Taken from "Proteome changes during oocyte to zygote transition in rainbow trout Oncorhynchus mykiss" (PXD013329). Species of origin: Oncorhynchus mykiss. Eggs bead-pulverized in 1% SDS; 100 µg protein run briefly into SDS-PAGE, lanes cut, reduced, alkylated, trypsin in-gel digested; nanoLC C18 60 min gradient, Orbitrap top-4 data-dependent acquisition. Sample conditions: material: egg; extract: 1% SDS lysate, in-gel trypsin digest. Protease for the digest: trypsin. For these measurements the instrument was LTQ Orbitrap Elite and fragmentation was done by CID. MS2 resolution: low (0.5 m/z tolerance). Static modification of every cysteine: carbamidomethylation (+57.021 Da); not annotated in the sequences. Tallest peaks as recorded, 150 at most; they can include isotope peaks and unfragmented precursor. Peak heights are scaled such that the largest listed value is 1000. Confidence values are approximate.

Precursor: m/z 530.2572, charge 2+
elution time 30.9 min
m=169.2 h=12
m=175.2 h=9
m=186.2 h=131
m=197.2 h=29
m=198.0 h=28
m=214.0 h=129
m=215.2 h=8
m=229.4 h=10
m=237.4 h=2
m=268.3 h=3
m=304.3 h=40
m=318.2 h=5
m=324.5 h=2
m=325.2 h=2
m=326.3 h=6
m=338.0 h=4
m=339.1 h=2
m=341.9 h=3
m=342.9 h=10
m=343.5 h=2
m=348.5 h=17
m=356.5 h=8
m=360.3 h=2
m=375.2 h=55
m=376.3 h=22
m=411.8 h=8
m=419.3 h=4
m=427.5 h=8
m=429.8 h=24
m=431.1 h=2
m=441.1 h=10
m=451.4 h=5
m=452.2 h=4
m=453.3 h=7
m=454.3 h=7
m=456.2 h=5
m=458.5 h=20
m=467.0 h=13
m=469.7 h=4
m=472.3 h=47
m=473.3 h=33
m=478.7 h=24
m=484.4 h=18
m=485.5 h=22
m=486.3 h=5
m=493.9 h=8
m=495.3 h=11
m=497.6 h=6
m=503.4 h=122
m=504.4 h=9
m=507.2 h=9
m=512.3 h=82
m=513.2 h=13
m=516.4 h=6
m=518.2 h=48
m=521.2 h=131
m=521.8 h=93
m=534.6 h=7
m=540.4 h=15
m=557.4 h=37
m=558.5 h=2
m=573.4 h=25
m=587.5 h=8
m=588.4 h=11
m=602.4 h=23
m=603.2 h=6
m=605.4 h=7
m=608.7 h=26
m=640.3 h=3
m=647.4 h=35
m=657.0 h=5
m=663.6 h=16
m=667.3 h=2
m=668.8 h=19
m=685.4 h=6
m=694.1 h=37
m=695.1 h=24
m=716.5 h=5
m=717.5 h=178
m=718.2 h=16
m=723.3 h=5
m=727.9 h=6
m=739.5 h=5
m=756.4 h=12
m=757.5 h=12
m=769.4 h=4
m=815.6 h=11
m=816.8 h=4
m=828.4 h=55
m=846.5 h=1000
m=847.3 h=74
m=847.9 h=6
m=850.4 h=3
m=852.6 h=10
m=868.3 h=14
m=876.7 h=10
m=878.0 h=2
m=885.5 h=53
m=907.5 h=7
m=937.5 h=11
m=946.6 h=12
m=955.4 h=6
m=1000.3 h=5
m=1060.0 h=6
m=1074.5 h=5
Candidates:
#1 NVEDVQAER - 99%
Theoretical neutral mass: 1058.4993 Da
Error: +0.6 ppm
Explained intensity: 66%
Cleavages seen: 7 of 8
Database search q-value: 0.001
Order taken from the database: N1-V2
Matched peaks: y7+ 846.5 | y6+ 717.5 | a2+ 186.2 | p-H2O++ 521.2 | b2+ 214.0 | y4+ 503.4 | y7+ 13C 847.3 | y3+ 375.2 | y7-H2O+ 828.4 | b8+ 885.5 | y2+ 304.3 | b5+ 557.4 | b2-NH3+ 197.2 | y5+ 602.4 | y4-H2O+ 485.5 | b4+ 458.5 | y4+ 13C 504.4 | y5+ 13C 603.2 | b5+ 13C 558.5